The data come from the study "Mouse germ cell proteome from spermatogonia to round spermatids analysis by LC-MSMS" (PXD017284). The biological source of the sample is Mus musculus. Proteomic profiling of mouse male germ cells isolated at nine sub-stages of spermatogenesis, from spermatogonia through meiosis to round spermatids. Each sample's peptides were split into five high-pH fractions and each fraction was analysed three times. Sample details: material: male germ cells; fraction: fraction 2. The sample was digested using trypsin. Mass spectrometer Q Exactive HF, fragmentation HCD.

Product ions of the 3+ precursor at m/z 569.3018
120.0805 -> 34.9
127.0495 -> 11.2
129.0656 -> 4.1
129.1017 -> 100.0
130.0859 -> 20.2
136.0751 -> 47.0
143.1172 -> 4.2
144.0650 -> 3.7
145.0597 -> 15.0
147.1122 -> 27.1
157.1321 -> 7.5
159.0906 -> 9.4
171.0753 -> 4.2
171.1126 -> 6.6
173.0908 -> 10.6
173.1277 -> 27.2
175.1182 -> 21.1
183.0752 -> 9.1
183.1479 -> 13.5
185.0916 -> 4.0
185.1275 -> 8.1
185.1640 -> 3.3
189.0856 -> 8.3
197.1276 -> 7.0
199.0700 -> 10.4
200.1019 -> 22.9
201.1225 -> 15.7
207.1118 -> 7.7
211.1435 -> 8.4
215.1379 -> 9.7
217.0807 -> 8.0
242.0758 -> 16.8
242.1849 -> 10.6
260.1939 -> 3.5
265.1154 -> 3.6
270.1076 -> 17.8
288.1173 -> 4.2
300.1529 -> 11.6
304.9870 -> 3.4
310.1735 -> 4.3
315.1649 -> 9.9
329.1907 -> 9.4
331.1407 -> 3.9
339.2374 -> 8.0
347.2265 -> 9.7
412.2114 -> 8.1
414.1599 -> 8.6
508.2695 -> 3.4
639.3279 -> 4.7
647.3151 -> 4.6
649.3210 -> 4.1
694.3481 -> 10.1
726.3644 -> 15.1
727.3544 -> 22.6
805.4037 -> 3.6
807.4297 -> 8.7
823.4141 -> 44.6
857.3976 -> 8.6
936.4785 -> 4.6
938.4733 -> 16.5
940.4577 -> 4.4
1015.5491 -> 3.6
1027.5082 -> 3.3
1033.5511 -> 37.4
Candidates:
1) GSDTAIKPLPSYESLK (99%)
PTMs: none; Elemental formula: C76H124N18O26; Calculated mass: 1704.8934 Da; Precursor error: -5.8 ppm; Matched intensity: 51%; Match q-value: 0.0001; Protein's organism: Mus musculus; Measured neutral mass: 1704.884 Da; Order not fixed by the main ion series: G1-S2, D3-K7, P8-L9, Y12-E13
Peak assignments: 127.0495 is b2-H2O, 129.1017 is y1-H2O, 130.0859 is y1-NH3, 136.0751 is imm(Y), 145.0597 is b2, 147.1122 is y1, 242.0758 is b3-H2O, 242.1849 is y2-H2O, 260.1939 is y2, 270.1076 is DTA-H2O internal, 288.1173 is DTA internal, 339.2374 is IKP internal, 347.2265 is y3, 412.2114 is y7++, 414.1599 is b5-H2O, 508.2695 is y9-H2O++, 639.3279 is y5, 726.3644 is y6, 805.4037 is y7-H2O, 823.4141 is y7, 1015.5491 is y9-H2O, 1033.5511 is y9